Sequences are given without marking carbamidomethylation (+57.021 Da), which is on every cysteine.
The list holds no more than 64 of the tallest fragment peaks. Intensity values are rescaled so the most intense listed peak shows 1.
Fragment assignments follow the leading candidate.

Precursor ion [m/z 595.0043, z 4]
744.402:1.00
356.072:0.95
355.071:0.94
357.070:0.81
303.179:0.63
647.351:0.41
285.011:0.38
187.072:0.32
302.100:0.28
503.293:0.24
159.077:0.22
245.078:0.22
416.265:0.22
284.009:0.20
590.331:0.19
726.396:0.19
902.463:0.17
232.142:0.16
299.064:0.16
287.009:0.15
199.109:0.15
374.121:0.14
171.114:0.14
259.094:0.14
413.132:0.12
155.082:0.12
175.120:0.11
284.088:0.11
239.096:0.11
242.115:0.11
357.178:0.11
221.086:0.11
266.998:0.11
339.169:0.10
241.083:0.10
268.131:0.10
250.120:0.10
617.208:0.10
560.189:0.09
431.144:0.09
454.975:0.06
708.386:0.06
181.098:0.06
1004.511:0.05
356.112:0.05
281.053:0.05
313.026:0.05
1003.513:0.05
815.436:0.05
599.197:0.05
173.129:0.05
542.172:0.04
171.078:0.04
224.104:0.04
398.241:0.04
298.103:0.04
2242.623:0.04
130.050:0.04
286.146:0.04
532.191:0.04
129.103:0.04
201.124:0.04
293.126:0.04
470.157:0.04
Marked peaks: 175.120 (y1) | 232.142 (y2) | 303.179 (y3) | 416.265 (y4) | 503.293 (y5) | 590.331 (y6) | 647.351 (y7) | 744.402 (y8) | 815.436 (y9) | 902.463 (y10) | 1003.513 (y11) | 187.072 (b2) | 302.100 (b3) | 431.144 (b4) | 560.189 (b5) | 617.208 (b6) | 726.396 (y8-H2O) | 284.088 (b3-H2O) | 413.132 (b4-H2O) | 542.172 (b5-H2O) | 599.197 (b6-H2O) | 159.077 (a2) | 532.191 (a5) | 155.082 (PG internal) | 171.114 (TP-CO internal) | 173.129 (SL-CO internal) | 181.098 (TP-H2O internal) | 199.109 (TP internal) | 201.124 (SL internal) | 224.104 (PGS-H2O internal) | 241.083 (EE-H2O internal) | 242.115 (PGS internal) | 245.078 (DE internal) | 259.094 (EE internal) | 356.112 (DEE-H2O internal) | 357.178 (PTSA internal) | 374.121 (DEE internal) | 1004.511 (y11+i)
Rank 1: DADEEGEGDEETPTSAPGSSLAGR, 0.99
Mods: none
Chemical formula: C93H145N27O46
Theoretical neutral mass: 2375.9837 Da
Mass error: +1.8 ppm
Share of listed intensity explained: 57%
Cleavages seen: 16 of 23
Source protein: Guanine nucleotide-binding protein-like 1 (GNL1, P36915)
Location: 573-596
Residues whose order the peaks leave open: D1-A2, E7-P13

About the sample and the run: Source organism: Homo sapiens. Digested with trypsin. Fragmentation: HCD.